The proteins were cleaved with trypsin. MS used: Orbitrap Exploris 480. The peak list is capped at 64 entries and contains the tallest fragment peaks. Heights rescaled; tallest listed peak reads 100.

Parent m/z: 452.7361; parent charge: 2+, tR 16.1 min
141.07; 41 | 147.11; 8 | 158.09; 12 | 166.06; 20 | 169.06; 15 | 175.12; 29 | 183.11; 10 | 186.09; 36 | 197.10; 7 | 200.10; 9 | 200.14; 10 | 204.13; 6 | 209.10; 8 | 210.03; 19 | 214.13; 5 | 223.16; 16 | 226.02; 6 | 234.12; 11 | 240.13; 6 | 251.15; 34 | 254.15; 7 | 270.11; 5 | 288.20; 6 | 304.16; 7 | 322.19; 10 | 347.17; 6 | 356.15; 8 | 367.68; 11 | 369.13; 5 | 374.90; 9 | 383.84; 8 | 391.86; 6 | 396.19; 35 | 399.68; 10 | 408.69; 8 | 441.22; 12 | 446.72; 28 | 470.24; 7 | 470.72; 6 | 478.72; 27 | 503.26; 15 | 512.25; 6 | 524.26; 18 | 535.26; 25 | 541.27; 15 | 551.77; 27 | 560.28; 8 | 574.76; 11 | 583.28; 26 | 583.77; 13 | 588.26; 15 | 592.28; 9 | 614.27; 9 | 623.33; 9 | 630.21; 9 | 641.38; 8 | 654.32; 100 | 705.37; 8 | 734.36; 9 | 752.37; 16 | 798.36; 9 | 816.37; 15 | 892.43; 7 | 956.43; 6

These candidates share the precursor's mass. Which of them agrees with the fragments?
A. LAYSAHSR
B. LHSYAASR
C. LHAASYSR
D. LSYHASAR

Candidate C. Totals of matched b and y ions: 3 for A, 4 for B, 7 for C and 2 for D.

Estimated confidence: 99%
Annotation: 175.12 = y1, 512.25 = y4, 583.28 = y5, 654.32 = y6, 396.19 = y7(2+), 251.15 = b2, 322.19 = b3, 158.09 = y1-NH3, 223.16 = a2